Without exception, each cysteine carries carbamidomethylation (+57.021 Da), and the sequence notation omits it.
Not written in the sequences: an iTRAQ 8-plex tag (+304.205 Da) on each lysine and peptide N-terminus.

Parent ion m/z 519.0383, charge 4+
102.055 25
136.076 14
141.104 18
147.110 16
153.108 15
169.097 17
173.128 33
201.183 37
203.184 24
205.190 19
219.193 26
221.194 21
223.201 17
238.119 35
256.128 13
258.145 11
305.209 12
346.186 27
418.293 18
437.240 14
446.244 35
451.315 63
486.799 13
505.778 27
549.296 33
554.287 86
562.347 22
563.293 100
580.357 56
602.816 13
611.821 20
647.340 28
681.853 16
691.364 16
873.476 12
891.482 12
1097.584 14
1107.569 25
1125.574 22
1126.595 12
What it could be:
#1 DRDVTFSPASIEK: 99%
Modified residues: only the fixed ones
Precursor error: -5.9 ppm
Observed mass: 2072.124 Da
Residues the ladder does not order: D1-D3, V4-T5, F6-S7, S10-I11
Assignments: Imm-E at 102.055, internal PA at 169.097, internal SPA-H2O at 238.119, internal SPA at 256.128, cleaved tag at 305.209, b3^2 at 346.186, b5-H2O^2 at 437.240, b5^2 at 446.244, y1 at 451.315, b7-H2O^2 at 554.287, y2-H2O at 562.347, b7^2 at 563.293, y2 at 580.357, b8-H2O^2 at 602.816, b8^2 at 611.821, b9^2 at 647.340, b10-H2O^2 at 681.853, b3 at 691.364, b5-H2O at 873.476, b5 at 891.482, a7 at 1097.584, b7-H2O at 1107.569, b7 at 1125.574

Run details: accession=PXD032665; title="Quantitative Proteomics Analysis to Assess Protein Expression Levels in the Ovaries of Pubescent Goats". Origin (species): Capra hircus. Experimental condition: strain: Anhui white goat; material: ovary; itraq mix: prepubertal and pubertal ovaries. The proteins were cleaved with trypsin. The instrument was Q Exactive HF.